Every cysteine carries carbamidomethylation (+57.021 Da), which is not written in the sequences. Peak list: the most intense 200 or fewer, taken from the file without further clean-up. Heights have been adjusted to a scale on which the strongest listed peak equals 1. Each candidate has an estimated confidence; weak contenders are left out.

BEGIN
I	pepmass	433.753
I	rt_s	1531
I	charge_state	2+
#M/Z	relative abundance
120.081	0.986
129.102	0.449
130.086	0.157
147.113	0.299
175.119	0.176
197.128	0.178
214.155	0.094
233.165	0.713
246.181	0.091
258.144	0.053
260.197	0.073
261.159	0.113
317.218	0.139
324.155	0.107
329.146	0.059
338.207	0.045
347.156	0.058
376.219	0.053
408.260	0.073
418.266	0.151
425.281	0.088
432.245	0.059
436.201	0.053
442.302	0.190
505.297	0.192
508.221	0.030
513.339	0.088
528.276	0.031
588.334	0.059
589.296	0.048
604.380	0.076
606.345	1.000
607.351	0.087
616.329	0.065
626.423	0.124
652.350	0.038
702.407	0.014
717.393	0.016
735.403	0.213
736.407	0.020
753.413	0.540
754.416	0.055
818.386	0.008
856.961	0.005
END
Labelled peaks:
147.113 y(1)
260.197 y(2)
317.218 y(3)
418.266 y(4)
505.297 y(5)
606.345 y(6)
753.413 y(7)
261.159 b(2)
129.102 y(1)-H2O
130.086 y(1)-NH3
588.334 y(6)-H2O
735.403 y(7)-H2O
589.296 b(6)-H2O
233.165 a(2)
347.156 internal TSTG
120.081 F immonium
607.351 y(6) M+1
736.407 y(7)-H2O M+1
754.416 y(7) M+1
Top candidate: LFTSTGLK
P(correct): 0.99
Other possibilities: none
Modified residues: none | Molecular formula: C40H67N9O12 | Monoisotopic mass: 865.4909 Da | Protein match: A-kinase anchor protein 12 (AKAP12, Q02952) | Organism: Homo sapiens | Measured neutral mass: 865.491 Da | Residues the ladder does not order: none

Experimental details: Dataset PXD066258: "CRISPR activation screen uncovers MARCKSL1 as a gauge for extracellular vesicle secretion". Sample origin: Homo sapiens. Digested with trypsin. Fragmentation mode: HCD.